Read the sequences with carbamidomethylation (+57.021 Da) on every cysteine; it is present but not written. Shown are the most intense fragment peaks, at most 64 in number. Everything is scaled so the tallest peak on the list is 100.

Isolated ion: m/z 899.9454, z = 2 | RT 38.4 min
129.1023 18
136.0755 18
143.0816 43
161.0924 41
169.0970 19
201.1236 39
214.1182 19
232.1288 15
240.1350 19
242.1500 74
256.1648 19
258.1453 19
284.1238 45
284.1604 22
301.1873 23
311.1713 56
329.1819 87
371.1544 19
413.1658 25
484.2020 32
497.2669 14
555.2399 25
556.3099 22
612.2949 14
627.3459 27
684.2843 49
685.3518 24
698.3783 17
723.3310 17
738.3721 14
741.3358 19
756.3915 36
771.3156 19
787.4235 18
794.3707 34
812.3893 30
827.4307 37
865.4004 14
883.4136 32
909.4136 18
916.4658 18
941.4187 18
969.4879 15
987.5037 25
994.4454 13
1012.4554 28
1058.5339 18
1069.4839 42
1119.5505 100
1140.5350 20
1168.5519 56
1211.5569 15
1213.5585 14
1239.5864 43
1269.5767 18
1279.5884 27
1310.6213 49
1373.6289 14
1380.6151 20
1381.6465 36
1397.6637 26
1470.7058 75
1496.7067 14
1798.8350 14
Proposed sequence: AGLSPADEAAEKEQVAAAA [99%]
Modified residues: none
Molecular formula: C75H123N21O30
Calculated mass: 1797.8745 Da
Explained intensity: 59%
Backbone bonds with an ion: 15 of 18
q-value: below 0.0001
Measured neutral mass: 1797.876 Da
Stretches of unproven order: A1-L3
Fragment matches:
143.0816	y2-H2O
161.0924	y2
169.0970	internal PA
201.1236	internal LS
214.1182	y3-H2O
232.1288	y3
240.1350	internal EK-H2O
242.1500	b3
258.1453	internal EK
284.1238	internal PAD
301.1873	a4
311.1713	b4-H2O
329.1819	b4
371.1544	internal SPAD
413.1658	internal PADE
484.2020	internal PADEA
497.2669	b6
555.2399	internal PADEAA
612.2949	b7
723.3310	b8-H2O
741.3358	b8
787.4235	y8
794.3707	b9-H2O
812.3893	b9
865.4004	b10-H2O
883.4136	b10
916.4658	y9
969.4879	y10-H2O
987.5037	y10
994.4454	b11-H2O
1012.4554	b11
1058.5339	y11
1140.5350	b12
1269.5767	b13
1373.6289	y14
1380.6151	b14-NH3
1397.6637	b14
1470.7058	y15
1496.7067	b15

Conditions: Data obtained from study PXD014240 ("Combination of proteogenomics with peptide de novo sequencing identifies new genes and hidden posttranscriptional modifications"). The biological material was derived from Sordaria macrospora. Sample conditions: strain: R19027 (wild type); genotype: wild type; genome: PRJNA391581; material: mycelium; time: 7 days; medium: BMM liquid medium; method: trypsin digestion, pH 8. Proteins were cut into peptides with trypsin.